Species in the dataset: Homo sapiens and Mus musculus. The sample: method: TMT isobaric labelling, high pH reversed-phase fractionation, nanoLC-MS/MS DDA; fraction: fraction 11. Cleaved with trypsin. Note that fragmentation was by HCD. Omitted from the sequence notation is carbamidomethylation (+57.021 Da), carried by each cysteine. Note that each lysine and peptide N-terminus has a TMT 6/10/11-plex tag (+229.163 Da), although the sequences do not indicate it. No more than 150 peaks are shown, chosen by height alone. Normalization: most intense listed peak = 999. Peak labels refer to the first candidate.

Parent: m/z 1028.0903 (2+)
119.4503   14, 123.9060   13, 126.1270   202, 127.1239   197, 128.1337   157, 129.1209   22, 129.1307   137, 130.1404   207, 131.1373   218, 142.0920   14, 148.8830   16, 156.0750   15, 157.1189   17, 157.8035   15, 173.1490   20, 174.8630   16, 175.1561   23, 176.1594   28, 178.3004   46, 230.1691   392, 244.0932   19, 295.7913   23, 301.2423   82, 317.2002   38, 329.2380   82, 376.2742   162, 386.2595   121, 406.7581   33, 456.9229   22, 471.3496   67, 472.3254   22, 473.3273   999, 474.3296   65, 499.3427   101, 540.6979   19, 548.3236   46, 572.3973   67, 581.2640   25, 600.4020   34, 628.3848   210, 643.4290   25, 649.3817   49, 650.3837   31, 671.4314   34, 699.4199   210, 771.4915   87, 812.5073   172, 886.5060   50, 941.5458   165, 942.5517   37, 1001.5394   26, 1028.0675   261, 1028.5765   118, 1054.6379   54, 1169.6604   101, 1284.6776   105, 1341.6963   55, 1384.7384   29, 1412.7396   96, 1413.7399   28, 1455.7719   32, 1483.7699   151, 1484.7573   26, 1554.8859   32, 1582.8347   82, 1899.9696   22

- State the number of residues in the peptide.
  16 residues.

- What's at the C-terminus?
  Lysine, symbol K.

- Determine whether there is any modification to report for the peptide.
  No, nothing to report.

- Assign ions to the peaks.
  376.27: y1+ | 473.33: y2+ | 572.40: y3+ | 643.43: y4+ | 771.49: y6+ | 886.51: y7+ | 1001.54: y8+ | 329.24: b1+ | 386.26: b2+ | 499.34: b3+ | 628.38: b4+ | 699.42: b5+ | 812.51: b6+ | 941.55: b7+ | 1054.64: b8+ | 1169.66: b9+ | 1284.68: b10+ | 1341.70: b11+ | 1412.74: b12+ | 1483.77: b13+ | 1582.83: b14+ | 301.24: a1+ | 471.35: a3+ | 1384.74: a12+ | 244.09: internal-DGA | 230.17: cleaved tag | 126.13: reporter ion | 127.12: reporter ion | 128.13: reporter ion | 129.13: reporter ion | 130.14: reporter ion | 131.14: reporter ion | 474.33: y2+ isotope | 942.55: b7+ isotope | 1413.74: b12+ isotope

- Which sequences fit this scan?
  VGLEAIELDDGAAVPK
Confidence: firm
Other candidates: none in contention

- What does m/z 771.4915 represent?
  m/z: 771.4915 | Ion: y6+ | Description: the last 6 residues (GAAVPK), charge 1+

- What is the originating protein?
  Synaptic vesicle 2-related protein (Svop, Q8BFT9, Mus musculus), residues 43 to 58.

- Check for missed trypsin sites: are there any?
  No site was missed.